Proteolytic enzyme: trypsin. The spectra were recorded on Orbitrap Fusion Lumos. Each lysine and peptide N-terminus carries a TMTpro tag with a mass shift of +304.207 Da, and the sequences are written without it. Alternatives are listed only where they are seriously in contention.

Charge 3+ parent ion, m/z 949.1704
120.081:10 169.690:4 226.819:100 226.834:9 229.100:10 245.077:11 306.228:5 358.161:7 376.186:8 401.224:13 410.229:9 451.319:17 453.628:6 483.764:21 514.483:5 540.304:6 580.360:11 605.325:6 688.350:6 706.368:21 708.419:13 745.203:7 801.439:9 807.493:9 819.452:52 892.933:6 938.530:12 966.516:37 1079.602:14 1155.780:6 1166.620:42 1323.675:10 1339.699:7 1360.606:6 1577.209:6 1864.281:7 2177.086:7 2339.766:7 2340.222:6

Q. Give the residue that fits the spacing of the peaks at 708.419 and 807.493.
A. Gap: 99.074 | Match: valine (V) | Residue mass: 99.068

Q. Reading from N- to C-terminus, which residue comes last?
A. K, that is, lysine.

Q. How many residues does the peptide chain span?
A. A total of 21 residues.

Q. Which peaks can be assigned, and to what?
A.
451.319 → y1+ +K
580.360 → y2+ +E
708.419 → y3+ +Q
807.493 → y4+ +V
938.530 → y5+ +M
1166.620 → y7+ +PM
605.325 → b4+
706.368 → b5+ +T
819.452 → b6+ +L
966.516 → b7+ +F
1079.602 → b8+ +L
1323.675 → b10+ +DE
688.350 → b5-H2O+
801.439 → b6-H2O+
229.100 → int(PM)
245.077 → int(DE)
358.161 → int(LDE)
376.186 → int(FLD)
120.081 → Imm-F

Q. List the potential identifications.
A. ADGGTLFLDELATAPMMVQEK
Confidence: very high, 99%

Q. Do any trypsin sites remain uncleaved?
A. The peptide contains none.

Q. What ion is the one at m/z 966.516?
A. The ion b7+ accounts for m/z 966.516: the first 7 residues (ADGGTLF), charge 1+.